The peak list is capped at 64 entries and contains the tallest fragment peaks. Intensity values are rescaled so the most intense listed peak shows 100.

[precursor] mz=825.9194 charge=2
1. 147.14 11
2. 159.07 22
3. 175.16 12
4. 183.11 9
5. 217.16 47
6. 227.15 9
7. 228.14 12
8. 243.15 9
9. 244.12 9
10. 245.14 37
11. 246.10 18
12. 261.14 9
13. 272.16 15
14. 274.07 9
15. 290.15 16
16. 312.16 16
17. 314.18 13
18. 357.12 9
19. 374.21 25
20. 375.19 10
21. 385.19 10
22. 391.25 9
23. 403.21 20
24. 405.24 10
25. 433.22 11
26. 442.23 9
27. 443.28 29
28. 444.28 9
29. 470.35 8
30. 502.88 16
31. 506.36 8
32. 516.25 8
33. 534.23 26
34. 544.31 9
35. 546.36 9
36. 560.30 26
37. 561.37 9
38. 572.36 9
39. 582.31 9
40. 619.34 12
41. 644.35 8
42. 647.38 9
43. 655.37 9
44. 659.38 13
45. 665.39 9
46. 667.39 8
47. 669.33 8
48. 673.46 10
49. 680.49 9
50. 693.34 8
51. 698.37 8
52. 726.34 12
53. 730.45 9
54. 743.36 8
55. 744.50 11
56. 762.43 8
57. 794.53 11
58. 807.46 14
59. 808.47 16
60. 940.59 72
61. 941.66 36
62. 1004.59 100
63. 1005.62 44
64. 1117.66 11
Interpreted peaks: 147.14 [y1 +K] | 261.14 [y3 +GG] | 433.22 [y5 +TA] | 546.36 [y6 +L] | 693.34 [y7 +M[Oxidation]] | 794.53 [y8 +T] | 1004.59 [y10 +PL] | 502.88 [y10^2+] | 1117.66 [y11 +I] | 245.14 [b2 +ML] | 374.21 [b3 +E] | 534.23 [b4 +C[Carbamidomethyl]] | 647.38 [b5 +I] | 744.50 [b6 +P] | 243.15 [y3-18] | 244.12 [y3-17] | 314.18 [y4-18] | 227.15 [b2-18] | 516.25 [b4-18] | 726.34 [b6-18] | 940.59 [b8-18] | 217.16 [a2] | 619.34 [a5] | 941.66 [b8-18 iso1] | 1005.62 [y10 iso1]
Match: MLEC[Carbamidomethyl]IPLTM[Oxidation]LTAGGK
Confidence: confident, 99%
PTMs: carbamidomethylation on C4 and oxidation on M9
Chemical formula: C70H123N17O22S3
Monoisotopic mass: 1649.8191 Da
Mass error: +3.1 ppm
Intensity explained: 55%
From protein: Uncharacterized protein (Tb08.10K10.250, Q57YT8)
Location: 604-618

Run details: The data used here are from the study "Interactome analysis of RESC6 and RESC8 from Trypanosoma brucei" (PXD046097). This one is from Trypanosoma brucei. Sample conditions: strain: procyclic form 29-13; material: mitochondrial extract; extract: streptavidin pulldown of biotinylated proteins; genotype: RESC6-TurboID, RESC14 RNAi. Enzyme used for proteolysis: trypsin. The mass spectrometer used was Orbitrap Fusion Lumos, with HCD as the fragmentation method. Expect fragment mass errors of up to 0.5 m/z.